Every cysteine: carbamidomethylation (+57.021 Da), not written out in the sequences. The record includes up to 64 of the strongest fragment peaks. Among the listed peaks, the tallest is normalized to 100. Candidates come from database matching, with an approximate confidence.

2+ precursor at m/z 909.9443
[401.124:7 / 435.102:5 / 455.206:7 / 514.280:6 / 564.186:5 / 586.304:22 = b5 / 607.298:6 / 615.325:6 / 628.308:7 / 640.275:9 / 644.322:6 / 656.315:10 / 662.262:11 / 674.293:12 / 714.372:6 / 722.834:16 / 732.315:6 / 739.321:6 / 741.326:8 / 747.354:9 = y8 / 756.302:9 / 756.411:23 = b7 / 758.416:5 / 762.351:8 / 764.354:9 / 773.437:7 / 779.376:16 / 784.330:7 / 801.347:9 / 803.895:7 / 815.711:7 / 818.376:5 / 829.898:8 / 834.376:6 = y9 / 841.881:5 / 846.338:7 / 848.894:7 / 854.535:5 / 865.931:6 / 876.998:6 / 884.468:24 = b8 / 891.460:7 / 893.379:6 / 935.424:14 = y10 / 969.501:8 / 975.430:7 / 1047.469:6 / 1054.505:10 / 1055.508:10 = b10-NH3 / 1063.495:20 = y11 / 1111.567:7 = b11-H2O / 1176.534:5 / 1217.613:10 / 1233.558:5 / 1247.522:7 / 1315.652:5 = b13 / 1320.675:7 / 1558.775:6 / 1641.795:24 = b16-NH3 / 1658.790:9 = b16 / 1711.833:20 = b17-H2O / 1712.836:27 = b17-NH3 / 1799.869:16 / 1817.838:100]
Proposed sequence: ITELEGLQTSGADEITAA (90%)
Theoretical neutral mass: 1817.8895 Da
Error: -8.5 ppm
Backbone bonds with an ion: 7 of 17
From protein: Uncharacterized protein (PDIGIT_LOCUS7175, A0A9W4UFV2)
Protein's organism: Periconia digitata
Neutral mass: 1817.874 Da
Cleavage: one end was not made by the enzyme
Order not shown by the fragments: I1-E5, G6-L7, G11-D13, E14-T16

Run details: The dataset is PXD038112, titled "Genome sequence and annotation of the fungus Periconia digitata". Biological source: Periconia digitata. Digestion enzyme: trypsin. Instrument | timsTOF Pro.